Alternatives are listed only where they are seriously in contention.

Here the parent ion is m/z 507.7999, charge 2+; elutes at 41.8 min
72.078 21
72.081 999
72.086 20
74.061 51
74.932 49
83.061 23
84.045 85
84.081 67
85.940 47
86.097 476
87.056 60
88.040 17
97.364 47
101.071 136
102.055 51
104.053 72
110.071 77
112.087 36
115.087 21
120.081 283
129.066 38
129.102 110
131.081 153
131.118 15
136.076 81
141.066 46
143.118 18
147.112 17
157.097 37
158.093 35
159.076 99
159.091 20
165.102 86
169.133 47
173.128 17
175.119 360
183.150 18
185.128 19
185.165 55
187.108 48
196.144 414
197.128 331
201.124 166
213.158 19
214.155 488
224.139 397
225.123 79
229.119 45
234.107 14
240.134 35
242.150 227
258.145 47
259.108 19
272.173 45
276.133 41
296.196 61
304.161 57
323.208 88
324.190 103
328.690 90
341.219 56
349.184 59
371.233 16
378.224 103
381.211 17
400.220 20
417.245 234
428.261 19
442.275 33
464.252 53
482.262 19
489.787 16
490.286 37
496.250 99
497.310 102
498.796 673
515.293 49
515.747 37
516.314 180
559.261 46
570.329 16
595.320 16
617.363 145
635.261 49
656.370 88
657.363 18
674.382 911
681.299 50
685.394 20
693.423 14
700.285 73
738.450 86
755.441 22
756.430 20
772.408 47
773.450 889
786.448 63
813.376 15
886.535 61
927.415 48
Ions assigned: 175.119 y1+ | 304.161 y2+ | 417.245 y3+ | 516.314 y4+ | 617.363 y5+ | 674.382 y6+ | 773.450 y7+ | 886.535 y8+ | 242.150 b2+ | 341.219 b3+ | 158.093 y1-NH3+ | 400.220 y3-NH3+ | 656.370 y6-H2O+ | 328.690 y6-H2O++ | 755.441 y7-H2O+ | 756.430 y7-NH3+ | 378.224 y7-H2O++ | 224.139 b2-H2O+ | 225.123 b2-NH3+ | 323.208 b3-H2O+ | 324.190 b3-NH3+ | 381.211 b4-NH3+ | 482.262 b5-NH3+ | 693.423 b7-H2O+ | 101.071 a1+ | 214.155 a2+ | 498.796 p-H2O++ | 129.102 int. VG-CO | 131.081 int. GT-CO | 141.066 int. GT-H2O | 157.097 int. VG | 159.076 int. GT | 173.128 int. TV-CO | 185.165 int. LV-CO | 201.124 int. TV | 213.158 int. LV | 240.134 int. VGT-H2O | 258.145 int. VGT | 72.081 immonium V | 74.061 immonium T | 84.045 immonium E-H2O | 86.097 immonium L/I | 102.055 immonium E | 112.087 immonium R-NH3
Suggested sequence: QLVGTVLER [0.99]
PTMs: none
Chemical formula: C44H79N13O14
Theoretical neutral mass: 1013.5869 Da
Error: -1.7 ppm
Matched intensity: 71%
Cleavages seen: 8 of 8
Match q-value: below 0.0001
Source protein: Transcriptional regulator, TetR family (Pden_4802, A1BBG9)
Residues: 90-98
Protein's organism: Paracoccus denitrificans
Stretches of unproven order: none

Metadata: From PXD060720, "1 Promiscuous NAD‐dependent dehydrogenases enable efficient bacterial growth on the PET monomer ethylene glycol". Sample species: Paracoccus denitrificans SD1. Enzyme used for proteolysis: trypsin. MS2 spectra: HCD, acquired on Orbitrap Exploris 480.